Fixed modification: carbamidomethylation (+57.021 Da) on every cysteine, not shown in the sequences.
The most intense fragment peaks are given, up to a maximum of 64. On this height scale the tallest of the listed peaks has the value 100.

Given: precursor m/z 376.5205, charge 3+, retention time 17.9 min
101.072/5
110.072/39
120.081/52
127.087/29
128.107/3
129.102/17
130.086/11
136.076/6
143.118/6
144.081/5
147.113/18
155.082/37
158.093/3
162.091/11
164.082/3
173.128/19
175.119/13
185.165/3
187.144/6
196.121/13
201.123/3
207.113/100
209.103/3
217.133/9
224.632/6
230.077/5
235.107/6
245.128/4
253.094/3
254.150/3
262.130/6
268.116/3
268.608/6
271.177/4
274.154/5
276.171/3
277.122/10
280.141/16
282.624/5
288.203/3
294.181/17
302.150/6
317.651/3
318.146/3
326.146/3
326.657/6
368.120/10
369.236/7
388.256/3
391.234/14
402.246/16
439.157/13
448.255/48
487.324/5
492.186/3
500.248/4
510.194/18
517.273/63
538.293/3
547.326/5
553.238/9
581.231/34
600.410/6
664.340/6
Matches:
1) AAHN[Deamidated]DAVGPFK (fairly high, 95%)
Mods: deamidation on N4
Chemical formula: C50H74N14O16
Share of listed intensity explained: 45%
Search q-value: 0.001
Residues whose order the peaks leave open: A1-H3, N4-D5
Interpreted peaks:
m/z 147.113: y1+
m/z 294.181: y2+
m/z 391.234: y3+
m/z 196.121: y3++
m/z 448.255: y4+
m/z 224.632: y4++
m/z 547.326: y5+
m/z 280.141: b3+
m/z 510.194: b5+
m/z 581.231: b6+
m/z 129.102: y1-H2O+
m/z 130.086: y1-NH3+
m/z 276.171: y2-H2O+
m/z 262.130: b3-H2O+
m/z 492.186: b5-H2O+
m/z 553.238: a6+
m/z 254.150: int VGP
m/z 302.150: int GPF
m/z 368.120: int HN[Deamidated]D
m/z 439.157: int AHN[Deamidated]D
m/z 110.072: Imm-H
m/z 120.081: Imm-F

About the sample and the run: The digesting enzyme was trypsin. Spectra were recorded on Q Exactive HF using HCD fragmentation.